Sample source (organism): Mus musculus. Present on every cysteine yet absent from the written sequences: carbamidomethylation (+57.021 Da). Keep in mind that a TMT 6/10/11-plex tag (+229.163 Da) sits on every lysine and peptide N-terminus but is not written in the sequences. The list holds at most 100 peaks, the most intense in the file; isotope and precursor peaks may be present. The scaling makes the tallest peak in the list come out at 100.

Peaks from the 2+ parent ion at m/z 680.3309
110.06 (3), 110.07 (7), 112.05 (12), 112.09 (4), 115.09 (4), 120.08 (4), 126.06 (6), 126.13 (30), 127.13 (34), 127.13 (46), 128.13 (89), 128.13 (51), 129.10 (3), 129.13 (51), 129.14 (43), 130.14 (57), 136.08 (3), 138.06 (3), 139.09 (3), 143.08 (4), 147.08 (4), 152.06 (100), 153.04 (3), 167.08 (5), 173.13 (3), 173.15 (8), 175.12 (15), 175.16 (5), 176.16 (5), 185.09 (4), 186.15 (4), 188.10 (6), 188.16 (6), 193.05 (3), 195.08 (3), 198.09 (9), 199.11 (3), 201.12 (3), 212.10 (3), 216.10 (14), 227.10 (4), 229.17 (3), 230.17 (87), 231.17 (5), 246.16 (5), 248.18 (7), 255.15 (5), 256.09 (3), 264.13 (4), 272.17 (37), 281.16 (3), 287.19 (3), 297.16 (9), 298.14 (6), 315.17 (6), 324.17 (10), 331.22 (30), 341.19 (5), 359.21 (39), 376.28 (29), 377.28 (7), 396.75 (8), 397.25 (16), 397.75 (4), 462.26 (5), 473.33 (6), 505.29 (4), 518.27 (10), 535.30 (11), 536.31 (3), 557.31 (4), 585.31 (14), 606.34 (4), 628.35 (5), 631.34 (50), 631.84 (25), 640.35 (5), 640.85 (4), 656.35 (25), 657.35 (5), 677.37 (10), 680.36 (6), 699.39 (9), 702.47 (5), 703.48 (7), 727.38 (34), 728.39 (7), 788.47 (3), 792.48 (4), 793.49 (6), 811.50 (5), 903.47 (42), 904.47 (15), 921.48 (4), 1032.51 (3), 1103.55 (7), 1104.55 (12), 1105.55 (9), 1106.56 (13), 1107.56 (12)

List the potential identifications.
EPEAAPPS(ph)PR
ID confidence: very strong
Competing matches: n/a

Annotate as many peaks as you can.
112.09,Imm-R-17
126.13,tag reporter
127.13,tag reporter
127.13,tag reporter
128.13,tag reporter
128.13,tag reporter
129.13,tag reporter
129.14,tag reporter
130.14,tag reporter
175.12,y1
230.17,whole tag
231.17,whole tag isotope
255.15,y2-17
272.17,y2
298.14,internal PEA
331.22,a1
341.19,y3-98
359.21,b1
535.30,y5-98
536.31,y5-98 isotope
557.31,a3
585.31,b3
606.34,y6-98
628.35,a4
631.34,prec-98(2+)
631.84,prec-98(2+) isotope
656.35,b4
657.35,b4 isotope
677.37,y7-98
699.39,a5
727.38,b5
728.39,b5 isotope
921.48,b7

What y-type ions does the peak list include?
y1 and y2.